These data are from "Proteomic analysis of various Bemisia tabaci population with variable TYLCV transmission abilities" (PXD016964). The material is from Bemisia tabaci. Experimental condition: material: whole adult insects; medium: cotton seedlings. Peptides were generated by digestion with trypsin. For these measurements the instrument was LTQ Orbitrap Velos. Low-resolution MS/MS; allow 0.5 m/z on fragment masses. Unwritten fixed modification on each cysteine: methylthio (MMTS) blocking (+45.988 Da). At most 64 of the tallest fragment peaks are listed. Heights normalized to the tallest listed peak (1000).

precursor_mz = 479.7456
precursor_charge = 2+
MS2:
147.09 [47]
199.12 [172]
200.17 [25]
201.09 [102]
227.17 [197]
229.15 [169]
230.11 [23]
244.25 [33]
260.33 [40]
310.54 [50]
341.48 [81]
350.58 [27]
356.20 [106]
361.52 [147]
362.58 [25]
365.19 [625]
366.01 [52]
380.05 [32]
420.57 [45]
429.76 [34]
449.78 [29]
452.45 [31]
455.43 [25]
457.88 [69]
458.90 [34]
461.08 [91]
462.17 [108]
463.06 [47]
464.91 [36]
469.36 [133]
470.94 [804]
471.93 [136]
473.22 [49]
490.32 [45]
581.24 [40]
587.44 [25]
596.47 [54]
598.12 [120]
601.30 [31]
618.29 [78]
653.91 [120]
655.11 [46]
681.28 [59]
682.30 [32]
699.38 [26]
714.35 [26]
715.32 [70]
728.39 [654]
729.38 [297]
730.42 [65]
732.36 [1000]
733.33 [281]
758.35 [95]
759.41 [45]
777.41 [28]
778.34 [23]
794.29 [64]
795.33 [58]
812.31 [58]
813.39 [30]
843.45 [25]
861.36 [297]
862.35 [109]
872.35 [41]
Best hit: PENQETLK
ID confidence: 99%
Not ruled out: nothing close
Mods: none
Molecular formula: C40H67N11O16
Calculated monoisotopic mass: 957.4767 Da
Precursor error: -0.1 ppm
Bond coverage: 7 of 7
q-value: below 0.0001
Fragment assignments: 147.09 y1, 260.33 y2, 490.32 y4, 618.29 y5, 732.36 y6, 861.36 y7, 227.17 b2, 469.36 b4, 598.12 b5, 699.38 b6, 812.31 b7, 473.22 y4-NH3, 601.30 y5-NH3, 714.35 y6-H2O, 715.32 y6-NH3, 843.45 y7-H2O, 581.24 b5-NH3, 681.28 b6-H2O, 794.29 b7-H2O, 199.12 a2, 470.94 precursor-H2O++, 733.33 y6 isotope, 813.39 b7 isotope, 862.35 y7 isotope